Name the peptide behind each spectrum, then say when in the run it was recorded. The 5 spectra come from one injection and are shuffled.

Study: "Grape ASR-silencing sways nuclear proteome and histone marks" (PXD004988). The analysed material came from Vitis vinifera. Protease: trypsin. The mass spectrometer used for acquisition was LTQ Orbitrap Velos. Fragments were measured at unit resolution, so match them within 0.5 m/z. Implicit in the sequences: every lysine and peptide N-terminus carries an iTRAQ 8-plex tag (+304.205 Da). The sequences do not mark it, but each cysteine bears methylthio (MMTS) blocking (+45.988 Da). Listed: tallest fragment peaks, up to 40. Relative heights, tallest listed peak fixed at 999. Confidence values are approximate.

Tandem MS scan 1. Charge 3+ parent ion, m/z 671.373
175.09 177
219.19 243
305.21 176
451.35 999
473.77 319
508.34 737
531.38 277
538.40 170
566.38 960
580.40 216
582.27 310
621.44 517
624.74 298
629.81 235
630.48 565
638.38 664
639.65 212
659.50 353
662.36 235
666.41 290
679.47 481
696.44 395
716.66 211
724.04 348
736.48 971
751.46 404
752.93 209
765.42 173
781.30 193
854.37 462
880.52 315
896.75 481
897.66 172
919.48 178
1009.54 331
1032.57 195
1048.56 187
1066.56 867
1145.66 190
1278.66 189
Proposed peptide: FGEIEEGPLGLDK
P(correct): 0.99
Fragment matches: y1 451.35, y6++ 473.77, y2 566.38, b8++ 582.27, b9-H2O++ 629.81, b3 638.38, y3-NH3 662.36, y3 679.47, b11++ 724.04, y4 736.48, b4 751.46, y12++ or b12++ 781.30, b5 880.52, b6 1009.54, b7-H2O 1048.56, b7 1066.56, b8-H2O 1145.66
tR = 66.4 min

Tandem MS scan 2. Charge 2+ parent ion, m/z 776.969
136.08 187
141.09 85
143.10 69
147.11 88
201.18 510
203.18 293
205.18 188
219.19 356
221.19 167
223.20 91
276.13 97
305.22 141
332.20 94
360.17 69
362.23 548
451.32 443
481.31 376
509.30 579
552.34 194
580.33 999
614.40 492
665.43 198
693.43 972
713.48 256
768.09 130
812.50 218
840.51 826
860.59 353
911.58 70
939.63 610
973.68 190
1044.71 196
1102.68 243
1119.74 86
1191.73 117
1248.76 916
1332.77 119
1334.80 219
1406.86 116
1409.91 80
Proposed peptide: GFALFVYK
P(correct): 0.99
Fragment matches: imm. Y 136.08, b1 362.23, y1 451.32, a2 481.31, b2 509.30, a3 552.34, b3 580.33, y2 614.40, a4 665.43, b4 693.43, y3 713.48, precursor-H2O++ 768.09, a5 812.50, b5 840.51, y4 860.59, a6 911.58, b6 939.63, y5 973.68, y6 1044.71, b7 1102.68, y7 1191.73
tR = 68.4 min

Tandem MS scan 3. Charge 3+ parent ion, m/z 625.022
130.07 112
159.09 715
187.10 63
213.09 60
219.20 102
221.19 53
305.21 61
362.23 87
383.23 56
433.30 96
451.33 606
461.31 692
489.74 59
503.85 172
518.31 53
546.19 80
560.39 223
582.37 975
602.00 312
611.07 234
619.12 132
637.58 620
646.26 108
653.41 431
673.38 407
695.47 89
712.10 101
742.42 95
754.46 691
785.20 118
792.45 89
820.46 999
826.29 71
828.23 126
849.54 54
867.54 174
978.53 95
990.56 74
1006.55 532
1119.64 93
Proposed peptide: GVPDFWLTAMK
P(correct): 0.99
Fragment matches: imm. W 159.09, b1 362.23, a2 or y1-H2O 433.30, y1 451.33, b2 461.31, b6++ 503.85, y6-H2O++ 518.31, b7++ 560.39, y2 582.37, b8-H2O++ 602.00, b8++ 611.07, precursor-H2O+++ 619.12, b9-H2O++ 637.58, b9++ 646.26, y3 653.41, b4 673.38, b10++ 712.10, y4 754.46, a5 792.45, b5 820.46, y5-H2O 849.54, y5 867.54, a6 978.53, b6 1006.55, b7 1119.64
tR = 73.1 min

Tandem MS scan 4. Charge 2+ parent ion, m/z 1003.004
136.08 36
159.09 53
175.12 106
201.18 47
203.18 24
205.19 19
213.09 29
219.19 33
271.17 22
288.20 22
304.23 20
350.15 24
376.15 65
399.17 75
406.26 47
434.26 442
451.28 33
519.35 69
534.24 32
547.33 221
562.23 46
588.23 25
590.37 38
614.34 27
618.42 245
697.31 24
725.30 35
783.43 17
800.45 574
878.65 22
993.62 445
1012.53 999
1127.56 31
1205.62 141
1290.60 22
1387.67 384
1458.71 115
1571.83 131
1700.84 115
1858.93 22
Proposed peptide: ELAPYDPDWYYIR
P(correct): 0.99
Fragment matches: imm. Y 136.08, imm. W 159.09, y1 175.12, y2-NH3 271.17, y2 288.20, a1 406.26, b1 434.26, y3 451.28, a2 519.35, b2 547.33, a3 590.37, y4 614.34, b3 618.42, b4-H2O 697.31, y5-NH3 783.43, y5 800.45, b5 878.65, b6 993.62, y7 1012.53, y8 1127.56, b8 1205.62, y9 1290.60, y10 1387.67, y11 1458.71, y12 1571.83, b11-NH3 1700.84
tR = 68.3 min

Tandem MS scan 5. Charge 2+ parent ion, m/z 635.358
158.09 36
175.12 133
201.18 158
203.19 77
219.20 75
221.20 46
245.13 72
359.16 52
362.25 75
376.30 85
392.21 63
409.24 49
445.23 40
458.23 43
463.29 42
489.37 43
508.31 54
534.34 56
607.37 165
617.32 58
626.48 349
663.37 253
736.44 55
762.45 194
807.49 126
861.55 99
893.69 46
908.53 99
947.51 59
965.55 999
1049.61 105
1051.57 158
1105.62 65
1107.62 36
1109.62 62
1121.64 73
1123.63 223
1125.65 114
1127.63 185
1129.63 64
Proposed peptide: GTAEVVFSR
P(correct): 0.99
Fragment matches: y1-NH3 158.09, y1 175.12, y2-NH3 245.13, b1 362.25, y3-NH3 392.21, y3 409.24, b2-H2O 445.23, b2 463.29, y4 508.31, b3 534.34, y5 607.37, precursor-H2O++ 626.48, b4 663.37, y6 736.44, b5 762.45, y7 807.49, b6 861.55, y8 908.53
tR = 44.2 min